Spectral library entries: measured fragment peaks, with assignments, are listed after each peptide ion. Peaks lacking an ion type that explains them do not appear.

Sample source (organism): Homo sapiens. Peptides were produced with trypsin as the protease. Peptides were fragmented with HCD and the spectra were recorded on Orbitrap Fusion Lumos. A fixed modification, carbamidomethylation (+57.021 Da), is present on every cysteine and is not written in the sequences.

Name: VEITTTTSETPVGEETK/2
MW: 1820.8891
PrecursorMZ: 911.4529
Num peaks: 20
129.10 6 y1-H2O
147.11 6 y1
187.14 9 internal-IT-CO
201.12 29 a2
215.14 20 internal-IT
229.12 100 b2
342.20 22 b3
344.18 8 internal-EIT
377.21 12 y3
425.25 10 b4-H2O
443.25 19 b4
563.27 41 y5
759.39 96 y7
860.44 39 y8
989.48 24 y9
1076.52 63 y10
1177.56 67 y11
1278.61 69 y12
1379.66 52 y13
1480.71 35 y14
Estimated probability: 99%